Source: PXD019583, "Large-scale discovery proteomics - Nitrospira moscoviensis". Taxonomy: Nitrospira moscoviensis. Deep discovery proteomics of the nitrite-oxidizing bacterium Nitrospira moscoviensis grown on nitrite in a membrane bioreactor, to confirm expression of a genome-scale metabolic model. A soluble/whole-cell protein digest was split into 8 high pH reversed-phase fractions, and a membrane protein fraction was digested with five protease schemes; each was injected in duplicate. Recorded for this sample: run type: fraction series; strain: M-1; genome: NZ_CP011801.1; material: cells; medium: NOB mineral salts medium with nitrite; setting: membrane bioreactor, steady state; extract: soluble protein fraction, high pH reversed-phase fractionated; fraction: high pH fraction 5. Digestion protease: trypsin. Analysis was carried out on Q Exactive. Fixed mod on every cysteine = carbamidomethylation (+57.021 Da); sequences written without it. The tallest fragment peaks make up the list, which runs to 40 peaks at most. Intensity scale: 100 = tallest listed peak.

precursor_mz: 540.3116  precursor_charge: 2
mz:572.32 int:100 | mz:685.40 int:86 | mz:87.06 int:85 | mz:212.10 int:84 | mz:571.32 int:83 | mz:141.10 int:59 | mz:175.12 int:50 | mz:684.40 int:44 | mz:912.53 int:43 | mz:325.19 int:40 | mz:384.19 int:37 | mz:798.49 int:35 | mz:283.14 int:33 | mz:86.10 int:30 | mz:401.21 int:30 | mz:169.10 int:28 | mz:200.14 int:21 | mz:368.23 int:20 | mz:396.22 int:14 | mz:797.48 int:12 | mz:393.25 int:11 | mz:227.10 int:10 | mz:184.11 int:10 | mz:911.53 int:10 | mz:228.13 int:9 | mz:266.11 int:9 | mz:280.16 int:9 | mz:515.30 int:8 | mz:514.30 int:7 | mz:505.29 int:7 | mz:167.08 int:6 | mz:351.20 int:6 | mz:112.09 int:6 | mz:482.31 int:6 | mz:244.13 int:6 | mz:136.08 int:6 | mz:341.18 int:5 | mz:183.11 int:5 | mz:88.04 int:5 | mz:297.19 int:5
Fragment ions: 175.12: y1, 401.21: y3, 514.30: y4, 571.32: y5, 684.40: y6, 797.48: y7, 911.53: y8, 169.10: b2, 283.14: b3, 396.22: b4, 384.19: y3-NH3, 266.11: b3-NH3, 141.10: a2, 368.23: a4, 184.11: internal PN-CO, 200.14: internal NL-CO, 212.10: internal PN, 227.10: internal PE, 228.13: internal NL, 325.19: internal PNL, 86.10: imm. L/I, 87.06: imm. N, 112.09: imm. R-NH3
ID: APNLLGLPER
How sure: firm
Theoretical neutral mass: 1078.6135 Da | Mass error: -4.5 ppm | Intensity explained: 68% | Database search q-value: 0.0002